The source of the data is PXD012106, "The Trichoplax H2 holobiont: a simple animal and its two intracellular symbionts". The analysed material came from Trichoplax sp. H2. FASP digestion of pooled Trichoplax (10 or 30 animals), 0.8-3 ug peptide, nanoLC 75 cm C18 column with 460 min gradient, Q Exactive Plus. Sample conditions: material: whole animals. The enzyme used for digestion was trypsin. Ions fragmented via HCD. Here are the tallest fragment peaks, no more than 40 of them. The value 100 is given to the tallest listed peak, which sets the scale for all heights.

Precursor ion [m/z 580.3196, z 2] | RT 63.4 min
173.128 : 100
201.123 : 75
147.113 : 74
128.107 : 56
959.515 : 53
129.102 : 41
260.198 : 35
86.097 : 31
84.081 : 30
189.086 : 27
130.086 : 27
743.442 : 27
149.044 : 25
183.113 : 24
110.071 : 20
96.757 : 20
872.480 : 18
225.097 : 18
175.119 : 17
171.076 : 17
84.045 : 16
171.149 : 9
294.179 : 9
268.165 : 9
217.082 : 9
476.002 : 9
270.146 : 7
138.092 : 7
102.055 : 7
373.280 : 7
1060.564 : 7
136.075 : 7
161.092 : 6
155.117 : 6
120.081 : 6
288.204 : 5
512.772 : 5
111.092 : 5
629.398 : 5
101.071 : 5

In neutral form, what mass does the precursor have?
The value is 1158.625 Da, the product of (m/z − 1.00728) and 2.

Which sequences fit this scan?
  VTSENQQILK: 99%

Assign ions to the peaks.
84.045 -> E-H2O immonium, 84.081 -> K-NH3 immonium, 86.097 -> L/I immonium, 101.071 -> Q immonium, 102.055 -> E immonium, 129.102 -> y(1)-H2O, 130.086 -> y(1)-NH3, 147.113 -> y(1), 161.092 -> TS-CO internal, 171.076 -> TS-H2O internal, 173.128 -> a(2), 183.113 -> b(2)-H2O, 189.086 -> TS internal, 201.123 -> b(2), 217.082 -> SE internal, 260.198 -> y(2), 270.146 -> b(3)-H2O, 373.280 -> y(3), 629.398 -> y(5), 743.442 -> y(6), 872.480 -> y(7), 959.515 -> y(8), 1060.564 -> y(9)

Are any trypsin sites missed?
None present.